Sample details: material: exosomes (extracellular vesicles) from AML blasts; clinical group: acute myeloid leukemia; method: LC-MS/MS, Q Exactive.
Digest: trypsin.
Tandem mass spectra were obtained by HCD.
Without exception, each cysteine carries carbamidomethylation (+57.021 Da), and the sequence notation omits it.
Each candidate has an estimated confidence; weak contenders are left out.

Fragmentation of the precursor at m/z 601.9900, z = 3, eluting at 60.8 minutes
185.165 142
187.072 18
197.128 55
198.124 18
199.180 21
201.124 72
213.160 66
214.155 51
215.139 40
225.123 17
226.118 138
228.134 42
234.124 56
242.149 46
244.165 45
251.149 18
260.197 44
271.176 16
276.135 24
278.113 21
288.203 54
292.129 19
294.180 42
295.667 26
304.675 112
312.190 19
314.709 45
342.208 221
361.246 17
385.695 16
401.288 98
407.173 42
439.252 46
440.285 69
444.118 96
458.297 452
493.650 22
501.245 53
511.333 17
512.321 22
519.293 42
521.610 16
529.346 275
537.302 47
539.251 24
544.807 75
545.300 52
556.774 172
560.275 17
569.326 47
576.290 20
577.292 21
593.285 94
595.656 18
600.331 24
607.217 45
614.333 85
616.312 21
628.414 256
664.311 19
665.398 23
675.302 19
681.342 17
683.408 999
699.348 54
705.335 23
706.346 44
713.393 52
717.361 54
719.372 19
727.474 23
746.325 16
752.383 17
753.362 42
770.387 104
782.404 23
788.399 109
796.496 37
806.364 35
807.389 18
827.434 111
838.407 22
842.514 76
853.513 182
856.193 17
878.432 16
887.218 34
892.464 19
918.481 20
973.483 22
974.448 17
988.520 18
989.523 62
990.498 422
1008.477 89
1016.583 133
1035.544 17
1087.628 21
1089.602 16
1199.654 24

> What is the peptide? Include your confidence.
{"QILTCTAYGIPQPTIK": 0.90}

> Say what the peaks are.
y2: 260.197
y3: 361.246
y4: 458.297
y6: 683.408
y6++: 342.208
y7: 796.496
y8: 853.513
y9: 1016.583
y10: 1087.628
y14+++: 521.610
b2: 242.149
b5: 616.312
b6: 717.361
b7: 788.399
b9: 1008.477
y4-H2O: 440.285
y5-NH3: 569.326
y6-H2O: 665.398
b2-NH3: 225.123
b4-NH3: 439.252
b6-H2O: 699.348
b7-H2O: 770.387
a2: 214.155
int(LT-H2O): 197.128
int(PQ-CO): 198.124
int(LT): 215.139
int(PQ): 226.118
int(AYG): 292.129
int(PTI-H2O): 294.180
int(PTI): 312.190
int(PQPTI): 537.302